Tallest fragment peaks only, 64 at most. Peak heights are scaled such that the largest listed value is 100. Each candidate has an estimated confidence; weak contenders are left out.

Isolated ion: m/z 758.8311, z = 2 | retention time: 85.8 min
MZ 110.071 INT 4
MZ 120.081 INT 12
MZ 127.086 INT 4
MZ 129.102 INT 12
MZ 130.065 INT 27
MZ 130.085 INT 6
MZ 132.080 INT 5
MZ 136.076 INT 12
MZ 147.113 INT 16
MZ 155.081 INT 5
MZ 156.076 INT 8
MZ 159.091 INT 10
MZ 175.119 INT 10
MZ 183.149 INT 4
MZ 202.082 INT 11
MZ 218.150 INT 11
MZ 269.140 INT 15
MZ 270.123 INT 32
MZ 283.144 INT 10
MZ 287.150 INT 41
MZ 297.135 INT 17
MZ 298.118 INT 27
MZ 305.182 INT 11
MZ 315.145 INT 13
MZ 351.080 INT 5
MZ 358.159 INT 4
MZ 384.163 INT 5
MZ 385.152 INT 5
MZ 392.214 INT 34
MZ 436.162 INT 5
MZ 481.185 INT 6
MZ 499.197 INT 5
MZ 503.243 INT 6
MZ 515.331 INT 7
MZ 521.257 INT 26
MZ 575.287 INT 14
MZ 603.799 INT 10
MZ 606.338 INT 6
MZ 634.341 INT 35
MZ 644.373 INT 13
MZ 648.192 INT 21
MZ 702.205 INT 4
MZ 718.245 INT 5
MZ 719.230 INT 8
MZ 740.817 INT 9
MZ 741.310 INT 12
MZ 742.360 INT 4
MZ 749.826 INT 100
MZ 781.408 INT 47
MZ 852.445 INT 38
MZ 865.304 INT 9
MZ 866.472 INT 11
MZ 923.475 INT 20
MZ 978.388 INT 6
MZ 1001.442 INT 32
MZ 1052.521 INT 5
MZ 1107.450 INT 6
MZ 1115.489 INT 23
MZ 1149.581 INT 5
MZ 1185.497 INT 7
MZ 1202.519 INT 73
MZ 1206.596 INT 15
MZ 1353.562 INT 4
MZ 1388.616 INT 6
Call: QWSNC[+45.9877]AFLESSAK
ID confidence: confident, 99%
Could also be: none
PTMs: methylthio (MMTS) blocking on C5
Mass error: -0.7 ppm
Explained intensity: 69%
Bond coverage: 11 of 12
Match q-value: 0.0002
Protein match: Ras-related protein Rap-1b (Rap1b, Q62636)
Location: 137-149
Neutral mass: 1515.648 Da
Fragment annotation: 120.081 -> Imm-F; 129.102 -> y1-H2O; 130.085 -> y1-NH3; 147.113 -> y1; 159.091 -> Imm-W; 202.082 -> internal SN; 218.150 -> y2; 287.150 -> a2; 297.135 -> b2-H2O; 298.118 -> b2-NH3; 305.182 -> y3; 315.145 -> b2; 351.080 -> internal SNC[+45.9877]; 384.163 -> b3-H2O; 385.152 -> b3-NH3; 392.214 -> y4; 499.197 -> b4-NH3; 503.243 -> y5-H2O; 521.257 -> y5; 634.341 -> y6; 648.192 -> b5-NH3; 718.245 -> b6-H2O; 719.230 -> b6-NH3; 749.826 -> precursor-H2O²⁺; 781.408 -> y7; 852.445 -> y8; 865.304 -> b7-H2O; 978.388 -> b8-H2O; 1001.442 -> y9; 1115.489 -> y10; 1185.497 -> y11-NH3; 1202.519 -> y11
Looks chimeric with: FYGPEGPYGVFAGR, charge 2, m/z 758.86; its peaks: 175.119 -> y1; 606.338 -> y6; 923.475 -> y9; 1052.521 -> y10; 1206.596 -> y12

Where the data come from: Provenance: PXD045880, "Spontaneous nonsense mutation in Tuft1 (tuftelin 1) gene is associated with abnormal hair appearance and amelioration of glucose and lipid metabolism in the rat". The biological source of the sample is Rattus norvegicus. Liver powder solubilised in 1% SDS, reduced with TCEP, alkylated with MMTS, SP4 cleanup, Lys-C/trypsin digestion, C18 desalting; 50 cm C18 nanoLC, 120 min gradient, Orbitrap Exploris 480 DDA with FAIMS (-40/-60 V). The peptides come from proteins digested with trypsin. The spectra come from Orbitrap Exploris 480, and fragmentation was by HCD.